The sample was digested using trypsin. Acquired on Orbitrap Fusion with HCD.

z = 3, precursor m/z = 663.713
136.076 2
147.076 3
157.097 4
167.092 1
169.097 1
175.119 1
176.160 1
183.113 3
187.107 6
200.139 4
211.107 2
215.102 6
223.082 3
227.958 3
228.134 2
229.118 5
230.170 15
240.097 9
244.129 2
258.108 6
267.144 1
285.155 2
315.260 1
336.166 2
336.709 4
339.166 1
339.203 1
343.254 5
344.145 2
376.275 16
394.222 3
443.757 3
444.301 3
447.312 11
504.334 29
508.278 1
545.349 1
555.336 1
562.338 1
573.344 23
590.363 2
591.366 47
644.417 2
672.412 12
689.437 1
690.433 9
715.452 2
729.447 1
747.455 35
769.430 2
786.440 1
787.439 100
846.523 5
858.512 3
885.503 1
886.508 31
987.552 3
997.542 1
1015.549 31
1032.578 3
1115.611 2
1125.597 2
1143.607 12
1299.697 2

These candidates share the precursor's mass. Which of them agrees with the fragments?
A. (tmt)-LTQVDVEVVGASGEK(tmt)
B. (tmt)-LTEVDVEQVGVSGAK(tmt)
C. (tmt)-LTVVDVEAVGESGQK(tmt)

B
Match counts for b and y ions: 4 for A, 16 for B and 4 for C.

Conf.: 0.99
Peak assignments: 157.097 [internal-VG], 169.097 [internal-VS-H2O], 187.107 [internal-VS], 200.139 [internal-QV-CO], 211.107 [internal-EV-H2O], 215.102 [internal-VD], 228.134 [internal-QV], 229.118 [internal-EV], 230.170 [intact tag], 240.097 [internal-EQ-H2O], 244.129 [internal-GVS], 258.108 [internal-EQ], 285.155 [internal-QVG], 315.260 [a1], 343.254 [b1], 344.145 [internal-EVD], 376.275 [y1], 444.301 [b2], 447.312 [y2], 504.334 [y3], 545.349 [a3], 555.336 [b3-H2O], 573.344 [b3], 591.366 [y4], 644.417 [a4], 672.412 [b4], 690.433 [y5], 729.447 [y6-H2O], 747.455 [y6], 769.430 [b5-H2O], 787.439 [b5], 846.523 [y7], 858.512 [a6], 886.508 [b6], 987.552 [a7], 997.542 [b7-H2O], 1015.549 [b7], 1115.611 [a8], 1125.597 [b8-H2O], 1143.607 [b8], 1299.697 [b10]